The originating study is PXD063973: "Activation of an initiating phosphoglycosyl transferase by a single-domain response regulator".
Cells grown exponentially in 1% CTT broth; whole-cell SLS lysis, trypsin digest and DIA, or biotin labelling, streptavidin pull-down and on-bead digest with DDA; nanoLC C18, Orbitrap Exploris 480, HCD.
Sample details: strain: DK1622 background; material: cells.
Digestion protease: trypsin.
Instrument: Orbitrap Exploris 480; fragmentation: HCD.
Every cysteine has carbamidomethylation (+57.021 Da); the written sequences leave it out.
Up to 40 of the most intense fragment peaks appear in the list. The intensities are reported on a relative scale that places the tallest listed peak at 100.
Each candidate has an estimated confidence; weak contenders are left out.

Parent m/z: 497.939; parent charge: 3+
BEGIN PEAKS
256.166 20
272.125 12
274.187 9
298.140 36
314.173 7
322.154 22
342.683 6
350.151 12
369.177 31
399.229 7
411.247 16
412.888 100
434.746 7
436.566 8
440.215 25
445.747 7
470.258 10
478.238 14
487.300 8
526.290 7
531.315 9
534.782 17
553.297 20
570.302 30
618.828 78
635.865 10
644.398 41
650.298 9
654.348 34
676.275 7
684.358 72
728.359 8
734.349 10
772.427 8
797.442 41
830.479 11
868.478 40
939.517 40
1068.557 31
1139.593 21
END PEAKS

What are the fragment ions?
y2 = 274.19, y3 = 411.25, y5 = 684.36, y5++ = 342.68, y6 = 797.44, y6++ = 399.23, y7 = 868.48, y7++ = 434.75, y8 = 939.52, y8++ = 470.26, y9 = 1068.56, y9++ = 534.78, y10 = 1139.59, y10++ = 570.30, y11++ = 618.83, y11+++ = 412.89, y12++ = 654.35, y12+++ = 436.57, b3 = 256.17, b6 = 553.30, internal AEA = 272.13, internal PAE = 298.14, internal APAE = 369.18, internal PAEAA = 440.22

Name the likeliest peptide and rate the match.
ALAPAEAALWSHVR
Confidence in the match: very strong